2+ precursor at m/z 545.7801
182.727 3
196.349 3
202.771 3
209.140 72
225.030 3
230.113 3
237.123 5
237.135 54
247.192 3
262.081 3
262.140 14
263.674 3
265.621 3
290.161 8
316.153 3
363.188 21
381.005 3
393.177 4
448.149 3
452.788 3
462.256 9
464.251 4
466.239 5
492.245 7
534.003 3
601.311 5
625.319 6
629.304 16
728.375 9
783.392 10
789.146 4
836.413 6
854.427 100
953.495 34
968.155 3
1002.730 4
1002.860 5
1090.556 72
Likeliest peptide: HVASAYVTDK - 0.99
PTMs: none
Monoisotopic mass: 1089.5455 Da
Precursor error: +0.2 ppm
Bonds covered: 7 of 9
Protein's organism: Saccharomyces cerevisiae
Observed mass: 1089.546 Da
Stretches of unproven order: S4-A5, D9-K10
Fragment matches: 209.14 [a2], 230.11 [int. ASA], 237.14 [b2], 262.14 [y2], 290.16 [b3-H2O], 316.15 [int. VTD], 363.19 [y3], 393.18 [int. ASAY], 462.26 [y4], 466.24 [b5], 601.31 [a6], 625.32 [y5], 629.30 [b6], 728.38 [b7], 783.39 [y7], 836.41 [y8-H2O], 854.43 [y8], 953.50 [y9], 1090.56 [precursor]

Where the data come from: Species sampled: Saccharomyces cerevisiae. Experimental condition: material: affinity pull-down eluate. The protease here was trypsin. The data come from Orbitrap Fusion Lumos. Multiply charged fragments may be listed at their singly charged m/z, since the data were charge-deconvoluted.